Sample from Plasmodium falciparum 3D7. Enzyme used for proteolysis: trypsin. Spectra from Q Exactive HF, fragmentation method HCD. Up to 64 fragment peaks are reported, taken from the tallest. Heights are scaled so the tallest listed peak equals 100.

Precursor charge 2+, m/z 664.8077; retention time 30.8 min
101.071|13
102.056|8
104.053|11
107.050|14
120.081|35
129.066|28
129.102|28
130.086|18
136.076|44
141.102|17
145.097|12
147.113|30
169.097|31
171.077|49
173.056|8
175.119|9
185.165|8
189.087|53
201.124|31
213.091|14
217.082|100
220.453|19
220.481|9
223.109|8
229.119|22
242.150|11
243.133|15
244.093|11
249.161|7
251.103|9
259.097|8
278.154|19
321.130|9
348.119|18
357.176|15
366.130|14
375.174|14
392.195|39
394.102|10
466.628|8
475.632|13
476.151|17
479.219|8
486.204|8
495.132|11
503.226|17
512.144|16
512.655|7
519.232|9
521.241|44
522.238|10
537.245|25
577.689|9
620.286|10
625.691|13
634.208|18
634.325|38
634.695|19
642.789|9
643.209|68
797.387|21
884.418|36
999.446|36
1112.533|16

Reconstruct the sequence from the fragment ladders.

Taking the precursor at m/z 664.8077 with its charge of 2+, we get a neutral mass of 1327.601 Da.

For the y series, read from the C-terminus and start from water plus a proton (19.018):
y1 147.113: +128.095 = K
y2 278.154: +131.041 = M
y3 392.195: +114.041 = N
y4 521.241: +129.046 = E
y5 634.325: +113.084 = L/I
y6 797.387: +163.062 = Y
y7 884.418: +87.031 = S
y8 999.446: +115.028 = D
y9 1112.533: +113.087 = L/I
Taking the last y ion from MH+ leaves 216.08 = a gap, perhaps D + T, or E + S

Together the steps give [216.08 Da]LDSYLENMK, with each open stretch written as its mass. Mass does not tell L from I, so L stands for either.

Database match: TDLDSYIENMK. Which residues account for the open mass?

- TD: calculated 216.075, observed 216.08
Whole peptide: calculated 1327.597 Da, measured 1327.601.

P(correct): 0.99
Assigned peaks: 147.113 (y1 +K), 278.154 (y2 +M), 392.195 (y3 +N), 521.241 (y4 +E), 634.325 (y5 +I), 797.387 (y6 +Y), 884.418 (y7 +S), 999.446 (y8 +D), 1112.533 (y9 +L), 217.082 (b2 +TD), 129.102 (y1-18), 130.086 (y1-17), 375.174 (y3-17), 503.226 (y4-18), 189.087 (a2), 201.124 (internal DL-28), 223.109 (internal SY-28), 229.119 (internal DL), 243.133 (internal IE), 244.093 (internal EN), 251.103 (internal SY), 348.119 (internal DSY-18), 357.176 (internal IEN), 366.130 (internal DSY), 102.056 (imm E), 104.053 (imm M), 136.076 (imm Y)